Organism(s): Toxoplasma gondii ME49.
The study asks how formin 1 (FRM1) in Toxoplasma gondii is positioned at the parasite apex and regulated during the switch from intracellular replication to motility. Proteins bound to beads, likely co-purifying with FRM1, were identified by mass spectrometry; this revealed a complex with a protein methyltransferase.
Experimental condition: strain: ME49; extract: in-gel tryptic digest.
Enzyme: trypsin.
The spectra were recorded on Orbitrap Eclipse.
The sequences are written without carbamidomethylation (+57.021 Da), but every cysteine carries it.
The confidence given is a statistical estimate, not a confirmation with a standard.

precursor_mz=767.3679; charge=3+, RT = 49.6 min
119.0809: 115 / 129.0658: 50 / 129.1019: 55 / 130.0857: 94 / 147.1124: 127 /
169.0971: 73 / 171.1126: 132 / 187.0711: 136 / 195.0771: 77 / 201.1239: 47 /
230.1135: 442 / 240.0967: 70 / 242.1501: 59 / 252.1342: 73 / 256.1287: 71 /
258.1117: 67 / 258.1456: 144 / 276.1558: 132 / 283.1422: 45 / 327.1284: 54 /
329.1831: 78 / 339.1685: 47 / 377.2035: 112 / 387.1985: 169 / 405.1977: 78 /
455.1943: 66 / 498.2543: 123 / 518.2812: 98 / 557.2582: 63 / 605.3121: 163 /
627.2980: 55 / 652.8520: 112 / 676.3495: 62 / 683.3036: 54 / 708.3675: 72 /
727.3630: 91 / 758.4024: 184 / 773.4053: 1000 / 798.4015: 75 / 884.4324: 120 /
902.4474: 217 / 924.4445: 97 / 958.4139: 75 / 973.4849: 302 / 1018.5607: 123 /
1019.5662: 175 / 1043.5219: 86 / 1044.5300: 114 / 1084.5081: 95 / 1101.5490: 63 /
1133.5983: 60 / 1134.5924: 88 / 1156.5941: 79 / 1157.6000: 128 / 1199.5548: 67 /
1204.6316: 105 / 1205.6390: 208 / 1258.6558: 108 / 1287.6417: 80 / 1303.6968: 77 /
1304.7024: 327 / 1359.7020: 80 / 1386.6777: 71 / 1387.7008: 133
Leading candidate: LGAPATSEAGSAGEQAEPASLEEK 99%
Modified residues: none
Chemical formula: C95H154N26O40
Theoretical neutral mass: 2299.0816 Da
Intensity explained: 50%
Backbone bonds with an ion: 14 of 23
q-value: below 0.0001
Species: Toxoplasma gondii
Neutral mass: 2299.082 Da
Order not fixed by the main ion series: L1-G2, P4-E8, G10-E14
Peak labels: 147.1124 -> y1, 276.1558 -> y2, 405.1977 -> y3, 518.2812 -> y4, 605.3121 -> y5, 676.3495 -> y6, 773.4053 -> y7, 902.4474 -> y8, 973.4849 -> y9, 1101.5490 -> y10, 171.1126 -> b2, 242.1501 -> b3, 727.3630 -> b8, 798.4015 -> b9, 1199.5548 -> b14, 129.1019 -> y1-H2O, 130.0857 -> y1-NH3, 258.1456 -> y2-H2O, 884.4324 -> y8-H2O, 1084.5081 -> y10-NH3, 924.4445 -> b11-H2O, 129.0658 -> int GA, 169.0971 -> int AP, 187.0711 -> int GE, 201.1239 -> int SL, 256.1287 -> int PAS, 498.2543 -> int PASLE, 557.2582 -> int PATSEA, 627.2980 -> int PASLEE